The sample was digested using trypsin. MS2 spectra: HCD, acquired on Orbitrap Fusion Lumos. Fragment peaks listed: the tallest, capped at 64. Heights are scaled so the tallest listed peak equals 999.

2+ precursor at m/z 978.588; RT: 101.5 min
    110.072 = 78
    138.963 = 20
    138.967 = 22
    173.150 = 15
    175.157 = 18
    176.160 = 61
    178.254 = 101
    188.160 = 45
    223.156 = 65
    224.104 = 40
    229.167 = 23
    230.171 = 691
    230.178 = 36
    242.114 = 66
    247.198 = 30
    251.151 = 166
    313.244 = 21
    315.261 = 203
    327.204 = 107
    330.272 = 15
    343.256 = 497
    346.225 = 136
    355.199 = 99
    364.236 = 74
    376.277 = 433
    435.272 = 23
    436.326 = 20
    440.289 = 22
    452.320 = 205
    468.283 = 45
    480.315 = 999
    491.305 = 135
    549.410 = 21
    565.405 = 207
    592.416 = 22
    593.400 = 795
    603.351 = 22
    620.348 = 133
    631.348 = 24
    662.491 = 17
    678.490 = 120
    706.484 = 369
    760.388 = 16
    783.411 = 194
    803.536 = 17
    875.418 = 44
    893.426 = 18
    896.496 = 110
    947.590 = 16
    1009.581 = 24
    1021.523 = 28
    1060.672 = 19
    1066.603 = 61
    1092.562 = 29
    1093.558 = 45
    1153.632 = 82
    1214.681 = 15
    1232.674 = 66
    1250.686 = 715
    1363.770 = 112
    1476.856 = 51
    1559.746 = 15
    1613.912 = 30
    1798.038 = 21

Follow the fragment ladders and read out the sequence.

For precursor m/z 978.588 and charge 2+: neutral mass 1955.161 Da.

Reading from the C-terminal end, the y series starts at water plus a proton (19.018):
y1 376.277: +357.259 = K(+229.16)
y2 491.305: +115.028 = D
y3 620.348: +129.043 = E
y4 783.411: +163.063 = Y
y5 896.496: +113.085 = L/I
y6 1009.581: +113.085 = L/I
y7 1066.603: +57.022 = G
y8 1153.632: +87.029 = S
y9 1250.686: +97.054 = P
y10 1363.770: +113.084 = L/I
y11 1476.856: +113.086 = L/I
y12 1613.912: +137.056 = H
MH+ exceeds the last y ion by 342.26, corresponding to L/I with the terminal +229.16

b series, N-terminal residue first, counted from a proton (1.007):
b1 343.256: +342.249 = L/I with the terminal +229.16
b2 480.315: +137.059 = H
b3 593.400: +113.085 = L/I
b4 706.484: +113.084 = L/I
b5 803.536: +97.052 = P
b7 947.590: +144.054 = possibly G + S (order not shown)
b8 1060.672: +113.082 = L/I

The assignment is [TMT6plex]-LHLIPSGILYEDK[TMT6plex], and calculation gives its mass as 1955.150 Da. The masses do not tell L from I, so that choice is not read from the ladders.

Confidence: confident, 99%
Annotation: 376.277 y1+ +K[TMT6plex]; 491.305 y2+ +D; 620.348 y3+ +E; 783.411 y4+ +Y; 896.496 y5+ +L; 1009.581 y6+ +I; 1066.603 y7+ +G; 1153.632 y8+ +S; 1250.686 y9+ +P; 1363.770 y10+ +I; 1476.856 y11+ +L; 1613.912 y12+ +H; 343.256 b1+ +[TMT6plex]-L; 480.315 b2+ +H; 593.400 b3+ +L; 706.484 b4+ +I; 803.536 b5+ +P; 947.590 b7+ +SG; 1060.672 b8+ +I; 1232.674 y9-H2O+; 315.261 a1+; 452.320 a2+; 565.405 a3+; 678.490 a4+; 223.156 internal HL-CO; 224.104 internal PSG-H2O; 242.114 internal PSG; 251.151 internal HL; 355.199 internal IPSG; 364.236 internal HLI; 468.283 internal PSGIL; 631.348 internal PSGILY; 110.072 Imm-H; 230.171 whole tag